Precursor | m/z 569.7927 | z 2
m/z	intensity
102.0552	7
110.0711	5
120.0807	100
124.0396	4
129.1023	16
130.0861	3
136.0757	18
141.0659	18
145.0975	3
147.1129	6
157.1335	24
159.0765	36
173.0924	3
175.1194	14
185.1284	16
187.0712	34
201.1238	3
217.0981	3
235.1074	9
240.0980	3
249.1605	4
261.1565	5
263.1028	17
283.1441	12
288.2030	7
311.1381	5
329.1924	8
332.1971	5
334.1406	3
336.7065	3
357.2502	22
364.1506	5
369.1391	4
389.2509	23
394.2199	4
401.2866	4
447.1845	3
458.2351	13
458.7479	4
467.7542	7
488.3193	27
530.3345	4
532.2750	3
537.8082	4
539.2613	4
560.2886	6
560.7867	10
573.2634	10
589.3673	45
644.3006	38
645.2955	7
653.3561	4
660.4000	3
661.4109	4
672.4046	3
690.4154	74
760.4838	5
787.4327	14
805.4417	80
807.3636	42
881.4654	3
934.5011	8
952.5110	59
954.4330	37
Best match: GEFDTTVTLR
How sure: very high
Next best: nothing close
Precursor mass error: +3.7 ppm
Intensity explained: 61%
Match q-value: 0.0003
Protein: TonB-dependent receptor plug (Celly_1082, F0REV6)
Precursor neutral mass: 1137.571 Da
Order not shown by the fragments: G1-E2
Fragment ions:
m/z 102.0552: Imm-E
m/z 120.0807: Imm-F
m/z 159.0765: a2
m/z 175.1194: y1
m/z 187.0712: b2
m/z 201.1238: internal TV
m/z 235.1074: internal FD-CO
m/z 263.1028: internal FD
m/z 288.2030: y2
m/z 334.1406: b3
m/z 336.7065: y6-H2O++
m/z 364.1506: internal FDT
m/z 389.2509: y3
m/z 394.2199: y7-H2O++
m/z 467.7542: y8-H2O++
m/z 488.3193: y4
m/z 532.2750: y9-H2O++
m/z 560.7867: prec-H2O++
m/z 589.3673: y5
m/z 672.4046: y6-H2O
m/z 690.4154: y6
m/z 787.4327: y7-H2O
m/z 805.4417: y7
m/z 934.5011: y8-H2O
m/z 952.5110: y8

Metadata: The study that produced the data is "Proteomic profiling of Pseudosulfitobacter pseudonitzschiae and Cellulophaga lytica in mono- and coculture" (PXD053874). The study covers Cellulophaga lytica and Pseudosulfitobacter pseudonitzschiae. The digestion used trypsin. Fragmentation: HCD; instrument: Orbitrap Exploris 480.